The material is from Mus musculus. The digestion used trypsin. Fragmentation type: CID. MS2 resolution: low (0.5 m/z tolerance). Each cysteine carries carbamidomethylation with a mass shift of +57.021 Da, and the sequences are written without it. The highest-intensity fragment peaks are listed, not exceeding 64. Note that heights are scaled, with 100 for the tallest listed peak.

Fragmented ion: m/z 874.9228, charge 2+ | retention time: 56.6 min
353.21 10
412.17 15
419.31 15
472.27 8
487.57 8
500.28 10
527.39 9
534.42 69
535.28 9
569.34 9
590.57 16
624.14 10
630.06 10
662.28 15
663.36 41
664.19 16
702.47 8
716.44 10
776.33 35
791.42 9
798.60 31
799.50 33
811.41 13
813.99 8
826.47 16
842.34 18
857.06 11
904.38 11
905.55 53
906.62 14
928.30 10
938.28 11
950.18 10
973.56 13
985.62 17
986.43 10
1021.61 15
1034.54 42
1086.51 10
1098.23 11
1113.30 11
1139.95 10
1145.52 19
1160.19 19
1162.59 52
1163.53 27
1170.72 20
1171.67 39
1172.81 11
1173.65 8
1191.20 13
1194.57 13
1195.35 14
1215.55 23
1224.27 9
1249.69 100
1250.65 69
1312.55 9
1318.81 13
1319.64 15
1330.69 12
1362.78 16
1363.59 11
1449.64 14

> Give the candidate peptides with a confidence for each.
LGESLSQEELEDMIR (0.99)

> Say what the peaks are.
419.31 y(3), 534.42 y(4), 663.36 y(5), 776.33 y(6), 905.55 y(7), 1034.54 y(8), 1162.59 y(9), 1249.69 y(10), 1362.78 y(11), 1449.64 y(12), 500.28 b(5), 973.56 b(9), 1086.51 b(10), 1215.55 b(11), 1330.69 b(12), 1145.52 y(9)-NH3, 569.34 b(6)-H2O, 826.47 b(8)-H2O, 1312.55 b(12)-H2O, 472.27 a(5), 535.28 y(4) M+1, 664.19 y(5) M+1, 906.62 y(7) M+1, 1163.53 y(9) M+1, 1250.65 y(10) M+1, 1363.59 y(11) M+1